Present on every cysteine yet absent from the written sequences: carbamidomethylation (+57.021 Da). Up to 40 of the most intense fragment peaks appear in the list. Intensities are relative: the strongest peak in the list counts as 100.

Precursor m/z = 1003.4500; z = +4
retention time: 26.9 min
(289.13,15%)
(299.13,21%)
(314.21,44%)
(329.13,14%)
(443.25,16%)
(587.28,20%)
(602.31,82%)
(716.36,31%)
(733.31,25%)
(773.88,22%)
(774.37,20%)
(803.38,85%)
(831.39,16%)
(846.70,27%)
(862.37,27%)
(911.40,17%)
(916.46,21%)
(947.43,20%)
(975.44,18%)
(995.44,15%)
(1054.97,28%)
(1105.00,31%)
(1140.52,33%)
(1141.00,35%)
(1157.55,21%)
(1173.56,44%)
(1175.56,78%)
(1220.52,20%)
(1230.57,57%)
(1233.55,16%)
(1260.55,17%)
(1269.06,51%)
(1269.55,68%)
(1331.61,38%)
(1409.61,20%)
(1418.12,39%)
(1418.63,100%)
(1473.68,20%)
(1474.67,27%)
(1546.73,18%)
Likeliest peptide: SLLESEDCKLPSNPCATTNACDKSTGPCISNPCGLR at M+1 (prob. 85%)
Molecular formula: C160H265N49O61S5; Theoretical neutral mass: 4008.7744 Da; Explained intensity: 78%; Bonds covered: 19 of 35; From protein: Keratin, type I cuticular Ha3-I (KRT33A, O76009); Residues: 358-393; Observed mass: 4009.771 Da (M+1 peak); Order not fixed by the main ion series: S1-L3, S5-K9, P11-N13, T17-A20, P27-C28, P32-R36
Peak assignments: 602.31: y5+, 716.36: y6+, 803.38: y7+, 916.46: y8+, 1173.56: y10+, 587.28: y10++, 1230.57: y11+, 1331.61: y12+, 1418.63: y13+, 1546.73: y14+, 773.88: y14++, 831.39: y15++, 911.40: y16++, 1105.00: y20++, 1140.52: y21++, 1220.52: y22++, 1269.06: y23++, 1418.12: y26++, 1474.67: y27++, 314.21: b3+, 443.25: b4+, 1175.56: b10+, 1473.68: b13+, 995.44: y18-NH3++, 1260.55: y23-NH3++, 1409.61: y26-NH3++, 1157.55: b10-H2O+, 289.13: internal CK, 299.13: internal PSN, 329.13: internal PCA

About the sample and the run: This one is from Homo sapiens. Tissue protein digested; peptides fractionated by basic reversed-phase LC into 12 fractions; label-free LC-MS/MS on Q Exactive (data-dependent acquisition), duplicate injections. Experimental condition: material: lung tissue; clinical group: lung squamous cell carcinoma tumor; method: label-free LC-MS/MS, Q Exactive, basic reversed-phase fractionation; fraction: bRPLC fraction 06. The protein sample was treated with trypsin for digestion. The data were collected using HCD fragmentation.